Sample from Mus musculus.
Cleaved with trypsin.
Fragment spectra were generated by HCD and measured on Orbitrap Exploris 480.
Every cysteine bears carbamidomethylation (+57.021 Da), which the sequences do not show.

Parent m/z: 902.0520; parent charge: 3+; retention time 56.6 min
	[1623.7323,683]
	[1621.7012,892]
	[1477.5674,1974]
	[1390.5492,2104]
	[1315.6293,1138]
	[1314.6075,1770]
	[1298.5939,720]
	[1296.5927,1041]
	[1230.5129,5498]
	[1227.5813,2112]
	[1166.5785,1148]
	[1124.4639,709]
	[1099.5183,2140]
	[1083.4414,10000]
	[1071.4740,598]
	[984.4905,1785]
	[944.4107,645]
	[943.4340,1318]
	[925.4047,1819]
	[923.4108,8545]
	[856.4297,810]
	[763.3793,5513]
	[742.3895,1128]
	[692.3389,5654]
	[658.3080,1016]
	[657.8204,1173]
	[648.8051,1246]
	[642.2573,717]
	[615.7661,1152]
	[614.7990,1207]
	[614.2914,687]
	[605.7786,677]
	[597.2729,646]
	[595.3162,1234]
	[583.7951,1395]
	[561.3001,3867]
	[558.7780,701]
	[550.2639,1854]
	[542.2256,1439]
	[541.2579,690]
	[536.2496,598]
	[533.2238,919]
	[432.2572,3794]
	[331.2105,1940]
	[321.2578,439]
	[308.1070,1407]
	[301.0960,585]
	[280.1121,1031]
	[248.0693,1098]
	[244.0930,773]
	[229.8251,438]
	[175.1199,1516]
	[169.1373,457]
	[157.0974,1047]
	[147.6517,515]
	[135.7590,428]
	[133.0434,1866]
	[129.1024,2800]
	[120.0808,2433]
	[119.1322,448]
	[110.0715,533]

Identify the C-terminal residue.
That is arginine (R).

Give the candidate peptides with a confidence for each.
GVTSLHFNQDQSCFCCAMETGVR
Match probability: 0.99

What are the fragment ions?
1083.4414	y9
923.4108	y8
692.3389	y6
763.3793	y7
1230.5129	y10
561.3001	y5
432.2572	y4
129.1024	a2
120.0808	imm(F)
1099.5183	b10
1227.5813	b11
1390.5492	y11
1477.5674	y12
331.2105	y3
133.0434	imm(C(cam))
550.2639	b10(2+)
984.4905	b9
1314.6075	b12
175.1199	y1
542.2256	y9(2+)
308.1070	CF internal
648.8051	b12-18(2+)
595.3162	b6
657.8204	b12(2+)
615.7661	y10(2+)
742.3895	b7
248.0693	SC internal
157.0974	b2
1296.5927	b12-18
280.1121	CF-28 internal
533.2238	y9-18(2+)
1621.7012	b14
856.4297	b8
244.0930	QD internal
541.2579	b10-18(2+)
614.2914	b11(2+)
605.7786	b11-17(2+)
110.0715	imm(H)

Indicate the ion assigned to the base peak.
m/z: 1083.4414 | Ion: y9 | Description: the last 9 residues (CCAMETGVR), charge 1+

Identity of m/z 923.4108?
It is y8 at m/z 923.4108: the last 8 residues (CAMETGVR), charge 1+.

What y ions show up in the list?
y1, y3, y4, y5, y6, y7, y8, y9, y10, y11 and y12.

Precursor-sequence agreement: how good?
Referenced to the computed m/z of 902.0505, the error is +1.6 ppm.